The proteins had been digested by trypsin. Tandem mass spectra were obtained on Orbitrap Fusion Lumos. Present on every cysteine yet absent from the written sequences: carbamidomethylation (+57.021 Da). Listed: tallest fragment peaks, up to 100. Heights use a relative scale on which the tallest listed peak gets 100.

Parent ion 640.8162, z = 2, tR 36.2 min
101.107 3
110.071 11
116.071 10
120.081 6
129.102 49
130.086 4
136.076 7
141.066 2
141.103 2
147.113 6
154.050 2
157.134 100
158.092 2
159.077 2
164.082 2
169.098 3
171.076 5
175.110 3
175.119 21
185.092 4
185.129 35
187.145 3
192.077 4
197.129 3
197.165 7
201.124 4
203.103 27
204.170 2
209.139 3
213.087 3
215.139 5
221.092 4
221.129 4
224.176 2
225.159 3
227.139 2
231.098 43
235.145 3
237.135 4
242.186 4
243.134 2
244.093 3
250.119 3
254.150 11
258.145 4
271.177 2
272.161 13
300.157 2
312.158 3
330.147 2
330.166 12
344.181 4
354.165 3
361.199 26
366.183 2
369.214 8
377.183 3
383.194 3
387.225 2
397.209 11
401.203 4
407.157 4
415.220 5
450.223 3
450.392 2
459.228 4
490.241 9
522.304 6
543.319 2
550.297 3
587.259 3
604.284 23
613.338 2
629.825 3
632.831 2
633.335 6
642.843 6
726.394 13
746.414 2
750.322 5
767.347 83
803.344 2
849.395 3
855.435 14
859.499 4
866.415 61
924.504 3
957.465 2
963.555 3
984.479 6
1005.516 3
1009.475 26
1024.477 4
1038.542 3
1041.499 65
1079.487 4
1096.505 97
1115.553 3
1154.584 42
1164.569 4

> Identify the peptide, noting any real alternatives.
* AISE(me)VYNEWR (prob. 90%)

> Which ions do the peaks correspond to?
175.119 -> y(1), 361.199 -> y(2), 490.241 -> y(3), 604.284 -> y(4), 767.347 -> y(5), 866.415 -> y(6), 1009.475 -> y(7), 1096.505 -> y(8), 185.129 -> b(2), 272.161 -> b(3), 415.220 -> b(4), 158.092 -> y(1)-17, 587.259 -> y(4)-17, 750.322 -> y(5)-17, 849.395 -> y(6)-17, 1079.487 -> y(8)-17, 254.150 -> b(3)-18, 397.209 -> b(4)-18, 157.134 -> a(2), 387.225 -> a(4), 201.124 -> internal IS, 203.103 -> internal SE(me)-28, 213.087 -> internal SE(me)-18, 215.139 -> internal E(me)V-28, 231.098 -> internal SE(me), 243.134 -> internal E(me)V, 244.093 -> internal NE, 312.158 -> internal SE(me)V-18, 330.166 -> internal SE(me)V, 344.181 -> internal ISE(me), 377.183 -> internal VYN, 407.157 -> internal YNE, 136.076 -> imm. Y

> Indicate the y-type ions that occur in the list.
y1, y2, y3, y4, y5, y6, y7 and y8.

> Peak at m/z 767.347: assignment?
Peak at m/z 767.347, assigned y(5): the last 5 residues (YNEWR), charge 1+.